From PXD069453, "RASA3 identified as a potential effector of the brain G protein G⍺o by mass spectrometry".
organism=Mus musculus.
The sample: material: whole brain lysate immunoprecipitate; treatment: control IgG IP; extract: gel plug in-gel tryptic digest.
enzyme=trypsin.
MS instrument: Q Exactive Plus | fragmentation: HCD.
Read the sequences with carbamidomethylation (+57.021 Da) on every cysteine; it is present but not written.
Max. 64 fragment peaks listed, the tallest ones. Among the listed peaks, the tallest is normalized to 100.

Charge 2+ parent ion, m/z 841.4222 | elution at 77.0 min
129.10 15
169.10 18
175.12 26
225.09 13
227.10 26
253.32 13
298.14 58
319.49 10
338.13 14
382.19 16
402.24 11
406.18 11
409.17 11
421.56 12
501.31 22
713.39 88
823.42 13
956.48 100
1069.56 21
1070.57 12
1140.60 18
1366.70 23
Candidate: VSEPEAIDQPDVVQR
Conf.: 0.99
Formula: C71H116N20O27
Cleavages seen: 8 of 14
Protein's organism: Mus musculus
Observed mass: 1680.830 Da
Peaks accounted for:
- 175.12: y1+
- 402.24: y3+
- 501.31: y4+
- 713.39: y6+
- 956.48: y8+
- 1069.56: y9+
- 1140.60: y10+
- 1366.70: y12+
- 169.10: b2-H2O+
- 298.14: b3-H2O+
- 227.10: internal-EP